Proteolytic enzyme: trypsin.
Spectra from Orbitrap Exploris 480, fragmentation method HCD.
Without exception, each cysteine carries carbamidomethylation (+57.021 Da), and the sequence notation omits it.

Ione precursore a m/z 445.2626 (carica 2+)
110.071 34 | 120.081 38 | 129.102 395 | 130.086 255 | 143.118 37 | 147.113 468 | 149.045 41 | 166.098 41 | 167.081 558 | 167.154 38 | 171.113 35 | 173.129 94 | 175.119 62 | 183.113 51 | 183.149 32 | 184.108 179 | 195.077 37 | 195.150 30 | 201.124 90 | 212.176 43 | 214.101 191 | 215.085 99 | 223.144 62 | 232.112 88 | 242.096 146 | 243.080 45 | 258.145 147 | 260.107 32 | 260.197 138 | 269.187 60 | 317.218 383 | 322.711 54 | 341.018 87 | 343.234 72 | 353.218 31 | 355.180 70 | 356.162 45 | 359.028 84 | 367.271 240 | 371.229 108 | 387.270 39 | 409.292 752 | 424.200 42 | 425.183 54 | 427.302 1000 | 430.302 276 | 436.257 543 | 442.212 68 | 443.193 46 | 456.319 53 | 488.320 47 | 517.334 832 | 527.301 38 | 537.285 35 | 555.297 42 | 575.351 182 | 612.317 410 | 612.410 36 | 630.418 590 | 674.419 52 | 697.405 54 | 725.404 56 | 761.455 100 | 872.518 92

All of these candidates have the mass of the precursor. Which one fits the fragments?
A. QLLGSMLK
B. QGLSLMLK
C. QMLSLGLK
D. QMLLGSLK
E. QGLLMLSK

C (QMLSLGLK). Tally of matched b and y ions: 3 for A, 3 for B, 8 for C, 6 for D and 2 for E.

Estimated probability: 99%
What each peak is: 147.11: y1, 260.20: y2, 317.22: y3, 430.30: y4, 517.33: y5, 630.42: y6, 761.46: y7, 260.11: b2, 129.10: y1-H2O, 130.09: y1-NH3, 612.41: y6-H2O, 242.10: b2-H2O, 243.08: b2-NH3, 355.18: b3-H2O, 356.16: b3-NH3, 442.21: b4-H2O, 443.19: b4-NH3, 555.30: b5-H2O, 612.32: b6-H2O, 725.40: b7-H2O, 232.11: a2, 436.26: precursor-H2O++, 143.12: int(LG-CO), 171.11: int(LG), 173.13: int(LS-CO), 183.11: int(LS-H2O), 201.12: int(LS), 258.15: int(SLG), 371.23: int(LSLG)